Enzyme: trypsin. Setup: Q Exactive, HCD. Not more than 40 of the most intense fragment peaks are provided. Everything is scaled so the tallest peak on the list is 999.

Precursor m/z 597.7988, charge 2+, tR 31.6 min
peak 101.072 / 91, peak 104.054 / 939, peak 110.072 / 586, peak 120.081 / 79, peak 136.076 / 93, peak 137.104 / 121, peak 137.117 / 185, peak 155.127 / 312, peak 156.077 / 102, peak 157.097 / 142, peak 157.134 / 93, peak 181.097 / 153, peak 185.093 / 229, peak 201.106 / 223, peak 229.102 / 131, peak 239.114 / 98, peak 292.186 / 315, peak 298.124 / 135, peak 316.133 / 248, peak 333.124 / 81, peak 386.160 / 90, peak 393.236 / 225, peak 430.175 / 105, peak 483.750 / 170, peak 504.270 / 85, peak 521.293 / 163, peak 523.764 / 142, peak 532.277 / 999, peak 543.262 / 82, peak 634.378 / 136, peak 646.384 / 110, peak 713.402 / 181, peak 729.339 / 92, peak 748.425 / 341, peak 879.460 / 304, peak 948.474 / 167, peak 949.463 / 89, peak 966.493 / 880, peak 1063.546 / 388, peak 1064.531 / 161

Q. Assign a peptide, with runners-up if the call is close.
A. MPSMNIQTHK(+8.01) (99%)

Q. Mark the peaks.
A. 532.277: y9²⁺, 104.054: M immonium, 966.493: y8, 110.072: H immonium, 1063.546: y9, 748.425: y6, 292.186: y2, 155.127: y1, 879.460: y7, 316.133: b3, 185.093: internal-PS, 393.236: y3, 201.106: a2, 137.117: y1-H2O, 483.750: y8²⁺, 948.474: y8-H2O, 521.293: y4, 157.097: internal-PS-CO, 523.764: y9-NH3²⁺, 634.378: y5, 298.124: b3-H2O, 229.102: b2, 430.175: internal-PSMN, 239.114: internal-TH, 101.072: Q immonium, 949.463: y8-NH3, 504.270: y4-NH3, 543.262: internal-PSMNI, 333.124: internal-SMN

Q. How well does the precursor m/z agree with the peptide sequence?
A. A theoretical m/z of 597.7961 puts the error at +4.5 ppm.

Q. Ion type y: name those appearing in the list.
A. y1, y2, y3, y4, y5, y6, y7, y8 and y9.